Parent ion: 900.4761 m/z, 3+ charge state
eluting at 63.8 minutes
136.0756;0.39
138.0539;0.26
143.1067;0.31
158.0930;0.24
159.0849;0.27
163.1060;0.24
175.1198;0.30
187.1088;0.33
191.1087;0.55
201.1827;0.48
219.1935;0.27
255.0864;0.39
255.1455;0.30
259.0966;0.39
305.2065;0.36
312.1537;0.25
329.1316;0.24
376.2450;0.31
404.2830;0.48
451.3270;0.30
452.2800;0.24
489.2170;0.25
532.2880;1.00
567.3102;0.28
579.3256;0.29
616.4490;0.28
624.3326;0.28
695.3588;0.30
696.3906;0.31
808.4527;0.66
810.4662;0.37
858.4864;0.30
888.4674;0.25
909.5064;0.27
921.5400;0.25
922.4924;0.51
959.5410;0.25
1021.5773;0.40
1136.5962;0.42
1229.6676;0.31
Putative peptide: (itraq8)-FDGAINVDVTEFQTNLVPYPR
ID confidence: 0.50
Alternative assignments: (itraq8)-FDGALNVDVTEFQTNLVPYPR, 0.50
Mass alone cannot separate the I and L versions.
Assignments for the first candidate: 175.1198 y1, 532.2880 y4, 858.4864 y7, 959.5410 y8, 452.2800 b1, 567.3102 b2, 624.3326 b3, 695.3588 b4, 808.4527 b5, 922.4924 b6, 1021.5773 b7, 1136.5962 b8, 158.0930 y1-NH3, 255.1455 y2-NH3, 136.0756 imm(Y)

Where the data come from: Species: Arachis hypogaea. Proteolytic enzyme: trypsin. Acquisition instrument: TripleTOF 5600.